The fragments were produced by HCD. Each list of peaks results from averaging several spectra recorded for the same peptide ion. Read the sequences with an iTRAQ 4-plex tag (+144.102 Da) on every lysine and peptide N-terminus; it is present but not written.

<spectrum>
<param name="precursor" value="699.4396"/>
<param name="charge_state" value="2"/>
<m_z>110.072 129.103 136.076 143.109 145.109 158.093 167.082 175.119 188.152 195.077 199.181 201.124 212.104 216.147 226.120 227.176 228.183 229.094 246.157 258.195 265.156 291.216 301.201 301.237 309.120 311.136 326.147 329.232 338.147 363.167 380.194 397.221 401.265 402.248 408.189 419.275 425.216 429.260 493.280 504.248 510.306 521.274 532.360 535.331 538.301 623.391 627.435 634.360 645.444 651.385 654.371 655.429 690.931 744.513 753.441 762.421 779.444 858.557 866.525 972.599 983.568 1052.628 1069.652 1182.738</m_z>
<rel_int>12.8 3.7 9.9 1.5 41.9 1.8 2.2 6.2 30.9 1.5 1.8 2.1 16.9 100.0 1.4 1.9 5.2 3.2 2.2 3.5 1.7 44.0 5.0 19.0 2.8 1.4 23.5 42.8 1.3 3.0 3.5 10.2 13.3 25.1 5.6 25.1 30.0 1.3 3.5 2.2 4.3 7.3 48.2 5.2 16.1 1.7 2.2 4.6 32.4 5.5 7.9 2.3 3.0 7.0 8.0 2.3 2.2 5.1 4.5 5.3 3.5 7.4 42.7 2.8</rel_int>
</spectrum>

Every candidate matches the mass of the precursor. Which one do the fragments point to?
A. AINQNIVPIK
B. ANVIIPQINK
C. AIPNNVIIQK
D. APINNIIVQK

It is C, AIPNNVIIQK.

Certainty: 0.99
Interpreted peaks:
216.147,b1+
532.360,y3+
291.216,y1+
329.232,b2+
1069.652,y8+
145.109,intact tag
645.444,y4+
188.152,a1+
425.216,int(PNNV)
419.275,y2+
402.248,y2-NH3+
326.147,int(PNN)
301.237,a2+
212.104,int(PN)
538.301,int(PNNVI)
401.265,y2-H2O+
753.441,b6+
654.371,b5+
1052.628,y8-NH3+
744.513,y5+
651.385,int(PNNVII)
972.599,y7+
535.331,y8++
858.557,y6+
866.525,b7+
229.094,int(NN)
690.931,precursor-NH3++
1182.738,y9+
627.435,y4-H2O+
227.176,int(II)
199.181,int(II-CO)